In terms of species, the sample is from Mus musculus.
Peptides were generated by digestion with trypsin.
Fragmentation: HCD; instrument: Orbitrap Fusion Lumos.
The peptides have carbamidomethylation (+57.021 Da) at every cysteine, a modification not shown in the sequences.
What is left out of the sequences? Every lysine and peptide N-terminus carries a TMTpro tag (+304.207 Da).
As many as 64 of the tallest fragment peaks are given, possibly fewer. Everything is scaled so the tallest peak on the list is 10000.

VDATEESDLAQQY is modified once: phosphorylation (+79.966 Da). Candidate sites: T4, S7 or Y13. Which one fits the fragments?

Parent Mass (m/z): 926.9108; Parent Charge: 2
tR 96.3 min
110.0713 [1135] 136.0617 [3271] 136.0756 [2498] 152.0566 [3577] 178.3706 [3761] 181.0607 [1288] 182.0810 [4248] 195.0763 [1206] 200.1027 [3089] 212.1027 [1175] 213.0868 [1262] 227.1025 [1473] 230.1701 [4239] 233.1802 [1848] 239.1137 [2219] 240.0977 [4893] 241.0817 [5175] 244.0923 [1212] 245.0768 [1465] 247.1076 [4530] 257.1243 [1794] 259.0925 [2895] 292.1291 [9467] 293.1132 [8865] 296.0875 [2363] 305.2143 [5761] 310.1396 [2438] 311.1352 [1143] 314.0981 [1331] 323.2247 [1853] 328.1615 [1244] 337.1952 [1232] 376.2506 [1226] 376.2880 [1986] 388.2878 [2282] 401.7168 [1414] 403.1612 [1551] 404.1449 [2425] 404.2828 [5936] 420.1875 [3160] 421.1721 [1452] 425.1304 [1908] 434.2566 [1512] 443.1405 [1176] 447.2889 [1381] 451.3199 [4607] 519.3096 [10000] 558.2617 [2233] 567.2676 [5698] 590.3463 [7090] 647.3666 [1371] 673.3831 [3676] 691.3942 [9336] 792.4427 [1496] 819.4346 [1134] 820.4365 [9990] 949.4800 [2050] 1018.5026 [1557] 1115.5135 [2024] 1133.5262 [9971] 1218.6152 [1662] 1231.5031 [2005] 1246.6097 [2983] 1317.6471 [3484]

The ion evidence from b4 at 691.3942, b5 at 820.4365 and b6 at 949.4800 matches a modified S7 and not a modification on T4. The site that agrees with y1 at 182.0810, y2 at 310.1396 and b8 at 1231.5031 is S7 and not Y13. The modification resides on S7; written in full, VDATEES[+79.9663]DLAQQY.

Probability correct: 99%
Matched peaks:
  182.0810 y1
  310.1396 y2
  404.2828 b1
  519.3096 b2
  590.3463 b3
  691.3942 b4
  820.4365 b5
  949.4800 b6
  1231.5031 b8
  292.1291 y2-H2O
  293.1132 y2-NH3
  420.1875 y3-H2O
  421.1721 y3-NH3
  673.3831 b4-H2O
  1018.5026 b7-H3PO4
  1133.5262 b8-H3PO4
  1246.6097 b9-H3PO4
  1317.6471 b10-H3PO4
  376.2880 a1
  792.4427 a5
  200.1027 internal AQ
  241.0817 internal EE-H2O
  257.1243 internal QQ
  259.0925 internal EE
  328.1615 internal AQQ
  136.0756 imm. Y
  305.2143 whole tag